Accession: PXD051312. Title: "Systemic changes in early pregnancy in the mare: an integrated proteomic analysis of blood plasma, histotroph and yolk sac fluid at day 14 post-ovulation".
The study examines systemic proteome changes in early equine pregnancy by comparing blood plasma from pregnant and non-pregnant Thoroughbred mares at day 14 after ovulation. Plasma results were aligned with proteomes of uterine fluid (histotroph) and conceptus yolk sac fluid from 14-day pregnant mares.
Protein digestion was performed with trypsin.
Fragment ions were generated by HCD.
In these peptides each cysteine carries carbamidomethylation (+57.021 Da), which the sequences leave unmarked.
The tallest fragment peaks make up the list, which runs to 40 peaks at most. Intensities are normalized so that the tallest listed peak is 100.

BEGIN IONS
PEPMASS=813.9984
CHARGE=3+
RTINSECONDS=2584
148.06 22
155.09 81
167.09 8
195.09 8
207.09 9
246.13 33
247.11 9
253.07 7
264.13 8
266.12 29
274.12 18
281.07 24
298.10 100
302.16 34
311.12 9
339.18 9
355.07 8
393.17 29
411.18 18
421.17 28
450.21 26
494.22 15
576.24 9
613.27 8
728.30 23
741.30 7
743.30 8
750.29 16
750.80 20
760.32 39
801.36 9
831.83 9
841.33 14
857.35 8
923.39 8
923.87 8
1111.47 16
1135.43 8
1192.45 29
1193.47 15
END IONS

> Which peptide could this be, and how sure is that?
HCLTTDEYDGHSTYPSHQYE
Confidence: secure, 99%

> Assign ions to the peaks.
* 148.06 = y1
* 167.09 = internal GH-CO
* 195.09 = internal GH
* 246.13 = internal CL-CO
* 266.12 = internal HQ
* 274.12 = internal CL
* 298.10 = b2
* 311.12 = y2
* 393.17 = b3-H2O
* 411.18 = b3
* 421.17 = y3-H2O
* 450.21 = internal PSHQ
* 494.22 = b4-H2O
* 576.24 = y4
* 613.27 = b5
* 728.30 = b6
* 743.30 = y6-NH3
* 750.29 = b13-H2O++
* 760.32 = y6
* 831.83 = b14-H2O++
* 857.35 = b7
* 923.39 = y7
* 923.87 = b16-H2O++
* 1111.47 = y9
* 1135.43 = b9
* 1192.45 = b10